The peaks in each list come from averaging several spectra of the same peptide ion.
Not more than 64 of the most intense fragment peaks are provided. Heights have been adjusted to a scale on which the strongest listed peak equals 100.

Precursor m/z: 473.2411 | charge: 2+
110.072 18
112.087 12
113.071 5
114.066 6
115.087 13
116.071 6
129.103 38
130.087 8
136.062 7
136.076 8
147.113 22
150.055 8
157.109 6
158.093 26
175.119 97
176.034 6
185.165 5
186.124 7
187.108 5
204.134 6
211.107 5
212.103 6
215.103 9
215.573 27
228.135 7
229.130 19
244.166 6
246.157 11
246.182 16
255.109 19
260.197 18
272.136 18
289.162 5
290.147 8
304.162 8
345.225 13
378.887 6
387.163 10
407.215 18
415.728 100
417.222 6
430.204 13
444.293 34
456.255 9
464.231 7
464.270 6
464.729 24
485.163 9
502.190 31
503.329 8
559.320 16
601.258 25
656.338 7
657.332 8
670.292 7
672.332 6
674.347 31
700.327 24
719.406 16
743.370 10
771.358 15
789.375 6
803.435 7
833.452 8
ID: DRDDVVAR (99%)
Formula: C37H64N14O15
Matched intensity: 61%
Residues whose order the peaks leave open: none
Fragment ions: 112.087 = Imm-R-NH3 | 157.109 = y1-H2O | 158.093 = y1-NH3 | 175.119 = y1 | 187.108 = internal DV-CO | 215.103 = internal DV | 229.130 = y2-NH3 | 246.157 = y2 | 255.109 = b2-NH3 | 272.136 = b2 | 345.225 = y3 | 387.163 = b3 | 407.215 = y7-NH3^2 | 415.728 = y7^2 | 444.293 = y4 | 464.729 = precursor-NH3^2 | 485.163 = b4-NH3 | 502.190 = b4 | 559.320 = y5 | 601.258 = b5 | 656.338 = y6-H2O | 672.332 = a6 | 674.347 = y6 | 700.327 = b6 | 743.370 = a7 | 771.358 = b7

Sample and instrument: Sample origin: Escherichia coli. Spectra were acquired by HCD fragmentation.